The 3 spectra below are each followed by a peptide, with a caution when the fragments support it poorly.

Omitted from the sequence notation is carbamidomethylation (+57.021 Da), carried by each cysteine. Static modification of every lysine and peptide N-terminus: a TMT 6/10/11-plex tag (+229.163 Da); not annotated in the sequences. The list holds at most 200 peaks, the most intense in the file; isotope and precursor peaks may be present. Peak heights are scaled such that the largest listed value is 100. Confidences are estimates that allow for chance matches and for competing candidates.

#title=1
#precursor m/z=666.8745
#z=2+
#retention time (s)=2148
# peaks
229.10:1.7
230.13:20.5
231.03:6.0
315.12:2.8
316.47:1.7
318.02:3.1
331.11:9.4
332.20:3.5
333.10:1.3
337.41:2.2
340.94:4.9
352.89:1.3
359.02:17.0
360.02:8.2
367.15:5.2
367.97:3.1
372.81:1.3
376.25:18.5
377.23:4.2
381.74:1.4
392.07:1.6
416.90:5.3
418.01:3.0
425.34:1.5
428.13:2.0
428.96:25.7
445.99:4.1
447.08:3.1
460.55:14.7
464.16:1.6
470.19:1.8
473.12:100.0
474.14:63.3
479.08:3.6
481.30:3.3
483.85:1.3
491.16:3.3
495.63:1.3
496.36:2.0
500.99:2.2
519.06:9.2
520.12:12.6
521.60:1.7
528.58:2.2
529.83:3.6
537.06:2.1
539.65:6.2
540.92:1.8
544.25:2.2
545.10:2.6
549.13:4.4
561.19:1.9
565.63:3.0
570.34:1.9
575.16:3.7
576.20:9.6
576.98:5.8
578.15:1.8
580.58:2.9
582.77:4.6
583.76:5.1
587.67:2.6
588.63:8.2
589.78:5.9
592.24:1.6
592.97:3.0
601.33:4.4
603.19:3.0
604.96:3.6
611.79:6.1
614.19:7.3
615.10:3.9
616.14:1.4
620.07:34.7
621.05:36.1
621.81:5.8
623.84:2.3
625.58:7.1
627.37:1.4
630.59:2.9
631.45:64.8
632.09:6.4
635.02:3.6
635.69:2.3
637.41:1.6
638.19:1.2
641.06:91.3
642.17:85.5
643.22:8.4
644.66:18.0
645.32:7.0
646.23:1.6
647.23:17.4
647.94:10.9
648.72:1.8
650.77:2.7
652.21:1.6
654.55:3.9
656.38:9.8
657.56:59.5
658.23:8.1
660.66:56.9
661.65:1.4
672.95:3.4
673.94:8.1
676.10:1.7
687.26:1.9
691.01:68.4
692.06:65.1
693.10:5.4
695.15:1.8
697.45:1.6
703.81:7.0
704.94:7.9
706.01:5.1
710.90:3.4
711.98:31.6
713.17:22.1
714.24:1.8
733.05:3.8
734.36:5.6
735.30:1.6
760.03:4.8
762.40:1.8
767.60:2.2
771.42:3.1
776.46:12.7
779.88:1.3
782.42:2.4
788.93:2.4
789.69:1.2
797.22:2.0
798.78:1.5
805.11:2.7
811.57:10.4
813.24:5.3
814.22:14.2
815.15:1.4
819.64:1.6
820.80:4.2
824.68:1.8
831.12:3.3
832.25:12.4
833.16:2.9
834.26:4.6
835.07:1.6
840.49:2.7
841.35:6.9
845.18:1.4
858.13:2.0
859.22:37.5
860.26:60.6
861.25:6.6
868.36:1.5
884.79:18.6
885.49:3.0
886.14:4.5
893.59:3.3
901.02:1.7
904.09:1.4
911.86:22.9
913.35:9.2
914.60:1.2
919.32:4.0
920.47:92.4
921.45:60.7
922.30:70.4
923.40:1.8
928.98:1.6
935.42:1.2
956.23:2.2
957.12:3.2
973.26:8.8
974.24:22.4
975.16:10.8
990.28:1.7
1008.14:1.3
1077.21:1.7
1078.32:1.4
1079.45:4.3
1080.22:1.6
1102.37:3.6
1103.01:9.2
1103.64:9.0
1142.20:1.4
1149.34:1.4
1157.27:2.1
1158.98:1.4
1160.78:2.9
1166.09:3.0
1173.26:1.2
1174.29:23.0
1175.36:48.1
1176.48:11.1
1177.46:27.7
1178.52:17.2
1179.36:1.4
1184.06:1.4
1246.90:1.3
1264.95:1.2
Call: ECTAPAPK via the M+1 peak [95%]
Chemical formula: C52[13C]8H100N12[15N]2O17S; Bonds covered: 7 of 7; Taxon: Mus musculus; Neutral mass: 1331.734 Da (M+1 peak); Order not fixed by the main ion series: none
Fragment ions: 331.11 a1, 359.02 b1, 376.25 y1, 377.23 y1 isotope, 473.12 y2, 500.99 b2-H2O, 519.06 b2, 544.25 y3, 620.07 b3, 641.06 y4, 657.56 precursor-H2O^2, 691.01 b4, 711.98 y5, 813.24 y6, 859.22 b6, 973.26 y7

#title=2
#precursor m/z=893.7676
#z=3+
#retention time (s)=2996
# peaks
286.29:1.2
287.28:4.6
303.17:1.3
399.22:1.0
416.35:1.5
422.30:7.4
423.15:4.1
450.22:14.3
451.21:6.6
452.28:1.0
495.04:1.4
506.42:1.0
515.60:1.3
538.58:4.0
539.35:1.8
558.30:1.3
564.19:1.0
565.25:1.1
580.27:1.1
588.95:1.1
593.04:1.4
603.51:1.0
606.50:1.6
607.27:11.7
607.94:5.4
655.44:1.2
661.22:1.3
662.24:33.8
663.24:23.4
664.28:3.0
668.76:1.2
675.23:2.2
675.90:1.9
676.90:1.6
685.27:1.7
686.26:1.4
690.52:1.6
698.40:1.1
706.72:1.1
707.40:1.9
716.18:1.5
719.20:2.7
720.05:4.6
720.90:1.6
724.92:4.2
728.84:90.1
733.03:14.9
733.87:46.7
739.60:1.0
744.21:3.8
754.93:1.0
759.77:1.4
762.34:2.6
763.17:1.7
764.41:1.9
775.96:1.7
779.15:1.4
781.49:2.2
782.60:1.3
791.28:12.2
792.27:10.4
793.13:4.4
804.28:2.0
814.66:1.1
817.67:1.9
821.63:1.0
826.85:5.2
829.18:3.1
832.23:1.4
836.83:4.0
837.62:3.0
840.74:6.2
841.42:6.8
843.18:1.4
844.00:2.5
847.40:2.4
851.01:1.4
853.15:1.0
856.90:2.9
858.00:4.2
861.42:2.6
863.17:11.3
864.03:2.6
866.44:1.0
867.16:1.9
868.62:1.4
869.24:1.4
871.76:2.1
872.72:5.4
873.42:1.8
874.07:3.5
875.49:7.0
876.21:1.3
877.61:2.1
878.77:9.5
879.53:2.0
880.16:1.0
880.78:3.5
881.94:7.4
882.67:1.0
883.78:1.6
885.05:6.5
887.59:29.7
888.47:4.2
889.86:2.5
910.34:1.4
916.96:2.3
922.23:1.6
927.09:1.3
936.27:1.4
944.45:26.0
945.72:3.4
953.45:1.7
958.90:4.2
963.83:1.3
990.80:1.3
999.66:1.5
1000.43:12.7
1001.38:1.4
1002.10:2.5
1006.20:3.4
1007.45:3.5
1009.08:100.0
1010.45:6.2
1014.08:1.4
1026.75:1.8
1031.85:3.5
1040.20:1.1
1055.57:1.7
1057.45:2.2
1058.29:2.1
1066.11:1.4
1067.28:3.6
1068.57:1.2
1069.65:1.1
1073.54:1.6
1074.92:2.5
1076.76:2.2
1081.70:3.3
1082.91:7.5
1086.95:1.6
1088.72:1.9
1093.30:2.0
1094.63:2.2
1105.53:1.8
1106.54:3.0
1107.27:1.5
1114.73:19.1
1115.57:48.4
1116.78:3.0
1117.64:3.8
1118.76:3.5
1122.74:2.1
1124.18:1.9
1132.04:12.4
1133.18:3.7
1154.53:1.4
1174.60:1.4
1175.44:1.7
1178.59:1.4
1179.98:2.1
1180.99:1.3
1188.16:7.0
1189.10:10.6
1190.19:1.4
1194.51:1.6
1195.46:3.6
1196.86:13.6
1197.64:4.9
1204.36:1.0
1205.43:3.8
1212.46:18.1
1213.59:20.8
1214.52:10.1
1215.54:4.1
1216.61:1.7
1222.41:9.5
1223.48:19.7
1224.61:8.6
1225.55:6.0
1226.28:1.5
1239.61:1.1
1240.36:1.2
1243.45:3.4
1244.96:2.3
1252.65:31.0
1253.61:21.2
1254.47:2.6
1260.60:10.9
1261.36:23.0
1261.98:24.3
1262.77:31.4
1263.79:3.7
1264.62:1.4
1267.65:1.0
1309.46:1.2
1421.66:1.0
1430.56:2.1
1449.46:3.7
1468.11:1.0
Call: GYPDETN[Deamidated]SESRPPQQSCVLQR via the M+1 peak [75%] or GYPDETNSESRPPQ[Deamidated]QSCVLQR via the M+1 peak [5%] or GYPDETNSESRPPQQ[Deamidated]SCVLQR via the M+1 peak [5%]
Taxon: Mus musculus; Neutral mass: 2678.281 Da (M+1 peak)
Fragment ions (best match): 450.22 b2, 607.27 y10^2, 662.24 b4, 675.23 y5, 728.84 y12^2, 733.87 b11^2, 762.34 y6, 791.28 b5, 887.59 precursor-H2O^3, 944.45 y16^2, 958.90 b15^2, 1007.45 b7, 1009.08 y17^2, 1114.73 y19^2, 1115.57 y9, 1132.04 b18^2, 1196.86 y20^2, 1205.43 b9-H2O, 1212.46 y10, 1223.48 b9, 1224.61 b9 isotope, 1252.65 b20^2

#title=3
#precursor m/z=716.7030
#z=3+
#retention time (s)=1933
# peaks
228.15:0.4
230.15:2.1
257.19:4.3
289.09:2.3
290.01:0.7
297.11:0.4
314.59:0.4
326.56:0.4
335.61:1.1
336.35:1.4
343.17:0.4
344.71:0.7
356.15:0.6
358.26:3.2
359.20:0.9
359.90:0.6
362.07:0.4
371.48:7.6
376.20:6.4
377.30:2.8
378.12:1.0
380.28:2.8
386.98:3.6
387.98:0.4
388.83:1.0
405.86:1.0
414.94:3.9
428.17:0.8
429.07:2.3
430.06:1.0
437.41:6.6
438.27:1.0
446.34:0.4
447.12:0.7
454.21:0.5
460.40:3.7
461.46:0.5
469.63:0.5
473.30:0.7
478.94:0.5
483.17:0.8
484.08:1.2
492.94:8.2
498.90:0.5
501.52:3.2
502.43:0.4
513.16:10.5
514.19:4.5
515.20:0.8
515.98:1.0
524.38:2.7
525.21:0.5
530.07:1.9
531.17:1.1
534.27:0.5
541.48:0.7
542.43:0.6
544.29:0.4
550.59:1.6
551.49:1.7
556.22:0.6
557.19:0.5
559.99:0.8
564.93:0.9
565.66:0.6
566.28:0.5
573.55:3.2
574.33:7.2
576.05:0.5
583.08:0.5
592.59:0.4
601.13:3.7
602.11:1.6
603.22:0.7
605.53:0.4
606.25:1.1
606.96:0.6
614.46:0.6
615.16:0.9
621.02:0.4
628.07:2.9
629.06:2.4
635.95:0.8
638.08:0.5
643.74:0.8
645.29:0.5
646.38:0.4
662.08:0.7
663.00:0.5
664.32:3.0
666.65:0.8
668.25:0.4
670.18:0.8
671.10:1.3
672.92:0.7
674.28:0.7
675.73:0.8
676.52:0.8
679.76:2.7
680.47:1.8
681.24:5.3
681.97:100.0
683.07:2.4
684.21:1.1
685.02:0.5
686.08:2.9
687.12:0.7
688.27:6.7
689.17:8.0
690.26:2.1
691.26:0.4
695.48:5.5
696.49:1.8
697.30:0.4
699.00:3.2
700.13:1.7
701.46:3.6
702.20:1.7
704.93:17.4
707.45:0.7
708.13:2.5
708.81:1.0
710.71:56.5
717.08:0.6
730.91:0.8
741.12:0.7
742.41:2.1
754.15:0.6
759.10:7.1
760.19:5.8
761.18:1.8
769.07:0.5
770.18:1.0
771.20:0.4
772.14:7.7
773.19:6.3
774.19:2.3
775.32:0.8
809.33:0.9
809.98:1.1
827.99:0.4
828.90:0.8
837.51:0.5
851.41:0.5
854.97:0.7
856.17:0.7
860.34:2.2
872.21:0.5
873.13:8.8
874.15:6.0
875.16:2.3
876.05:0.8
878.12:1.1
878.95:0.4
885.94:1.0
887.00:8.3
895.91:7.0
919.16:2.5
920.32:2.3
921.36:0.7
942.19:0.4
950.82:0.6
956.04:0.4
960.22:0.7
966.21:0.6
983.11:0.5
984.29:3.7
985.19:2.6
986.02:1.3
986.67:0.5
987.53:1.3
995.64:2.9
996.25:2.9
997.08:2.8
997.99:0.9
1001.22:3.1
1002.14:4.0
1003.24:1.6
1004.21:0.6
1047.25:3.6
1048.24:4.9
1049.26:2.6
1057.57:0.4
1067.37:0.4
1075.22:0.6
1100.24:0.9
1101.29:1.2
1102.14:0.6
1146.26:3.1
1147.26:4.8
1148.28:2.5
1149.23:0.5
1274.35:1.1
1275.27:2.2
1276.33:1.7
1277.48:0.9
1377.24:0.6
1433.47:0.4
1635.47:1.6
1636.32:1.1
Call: QATASACQVQTGSDHK via the M+1 peak [45%] or QATASACQ[Deamidated]VQTGSDHK [35%] or QATASACQVQ[Deamidated]TGSDHK [20%]
Taxon: Mus musculus; Neutral mass: 2147.087 Da (M+1 peak)
Fragment ions (best match): 376.20 y1, 429.07 b2, 513.16 y2, 514.19 y2 isotope, 601.13 b4, 602.11 b4 isotope, 628.07 y3, 759.10 b6, 772.14 y5, 873.13 y6, 874.15 y6 isotope, 919.16 b7, 984.29 y7-NH3, 985.19 y7-NH3 isotope, 1001.22 y7, 1047.25 b8, 1146.26 b9

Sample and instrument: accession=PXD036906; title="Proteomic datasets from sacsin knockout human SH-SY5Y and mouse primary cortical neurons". The sample material stems from Mus musculus. Enzymatic digestion was performed using trypsin. Fragmented using CID. Expect fragment mass errors of up to 0.5 m/z.